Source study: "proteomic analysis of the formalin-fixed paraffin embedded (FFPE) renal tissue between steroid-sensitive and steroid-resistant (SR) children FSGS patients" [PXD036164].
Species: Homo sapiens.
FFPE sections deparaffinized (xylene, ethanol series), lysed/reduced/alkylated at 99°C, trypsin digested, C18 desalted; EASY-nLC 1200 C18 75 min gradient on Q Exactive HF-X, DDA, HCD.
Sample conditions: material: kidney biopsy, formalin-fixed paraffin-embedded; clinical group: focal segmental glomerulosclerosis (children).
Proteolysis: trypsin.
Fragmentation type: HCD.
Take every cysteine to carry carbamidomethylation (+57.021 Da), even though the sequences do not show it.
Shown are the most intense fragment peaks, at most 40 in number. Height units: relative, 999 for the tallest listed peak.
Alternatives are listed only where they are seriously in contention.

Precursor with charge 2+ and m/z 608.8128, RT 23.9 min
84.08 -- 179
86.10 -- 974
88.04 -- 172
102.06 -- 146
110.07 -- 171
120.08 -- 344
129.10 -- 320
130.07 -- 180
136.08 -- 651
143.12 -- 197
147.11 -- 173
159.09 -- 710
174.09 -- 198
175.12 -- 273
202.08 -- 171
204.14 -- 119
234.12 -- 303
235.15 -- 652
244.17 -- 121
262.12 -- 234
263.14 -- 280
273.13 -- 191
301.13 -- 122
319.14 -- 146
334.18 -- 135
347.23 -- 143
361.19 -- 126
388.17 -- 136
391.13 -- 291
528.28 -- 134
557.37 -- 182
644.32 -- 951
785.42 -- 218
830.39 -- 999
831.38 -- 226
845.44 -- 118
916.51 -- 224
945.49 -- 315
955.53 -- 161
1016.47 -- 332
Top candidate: DGVDSDAPILSK, probability 90%
PTMs: none
Elemental formula: C51H85N13O21
Precursor error: +10.5 ppm
Matched intensity: 21%
Protein match: Cubilin (CUBN, O60494)
Observed mass: 1215.611 Da
Stretches of unproven order: D1-V3, D4-A7, P8-I9, L10-S11
Ion assignments: y1 at 147.11; y3 at 347.23; y5 at 557.37; y9 at 945.49; y1-H2O at 129.10; a1 at 88.04; immonium K-NH3 at 84.08; immonium L/I at 86.10